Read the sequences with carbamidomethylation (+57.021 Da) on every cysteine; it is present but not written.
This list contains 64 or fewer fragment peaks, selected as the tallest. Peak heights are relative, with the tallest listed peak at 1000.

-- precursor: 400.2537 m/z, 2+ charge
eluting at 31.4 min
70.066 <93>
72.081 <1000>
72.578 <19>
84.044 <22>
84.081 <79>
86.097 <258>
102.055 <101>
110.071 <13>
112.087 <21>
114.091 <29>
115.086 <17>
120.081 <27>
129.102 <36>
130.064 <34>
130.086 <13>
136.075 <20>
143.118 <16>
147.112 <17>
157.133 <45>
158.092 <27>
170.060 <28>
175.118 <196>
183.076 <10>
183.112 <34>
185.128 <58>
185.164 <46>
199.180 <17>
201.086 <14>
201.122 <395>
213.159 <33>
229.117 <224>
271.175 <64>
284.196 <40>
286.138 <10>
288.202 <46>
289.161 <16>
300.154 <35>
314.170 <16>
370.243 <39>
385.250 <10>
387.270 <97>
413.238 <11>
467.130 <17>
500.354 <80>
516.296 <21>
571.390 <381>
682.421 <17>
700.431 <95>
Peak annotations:
72.08 immonium V
84.04 immonium E-H2O
86.10 immonium L/I
102.06 immonium E
112.09 immonium R-NH3
157.13 AI-CO internal
158.09 y1-NH3+
175.12 y1+
183.08 EA-H2O internal
185.13 AI internal
185.16 IV-CO internal
201.09 EA internal
201.12 a2+
213.16 IV internal
229.12 b2+
271.18 y2-NH3+
284.20 AIV internal
288.20 y2+
300.15 b3+
314.17 EAI internal
370.24 y3-NH3+
387.27 y3+
413.24 b4+
500.35 y4+
571.39 y5+
682.42 y6-H2O+
700.43 y6+
Matches:
- VEAIVLR - 99%
Chemical formula: C36H66N10O10
Precursor error: -4.4 ppm
Intensity explained: 86%
Cleavages seen: 6 of 6
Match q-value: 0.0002
Residues whose order the peaks leave open: none

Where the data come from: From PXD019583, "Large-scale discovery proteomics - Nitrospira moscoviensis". The sample was sourced from Nitrospira moscoviensis. Conditions of this sample: run type: fraction series; strain: M-1; genome: NZ_CP011801.1; material: cells; medium: NOB mineral salts medium with nitrite; setting: membrane bioreactor, steady state; extract: soluble protein fraction, high pH reversed-phase fractionated; fraction: high pH fraction 3. The proteins were cleaved with trypsin. The peptides were measured on Q Exactive.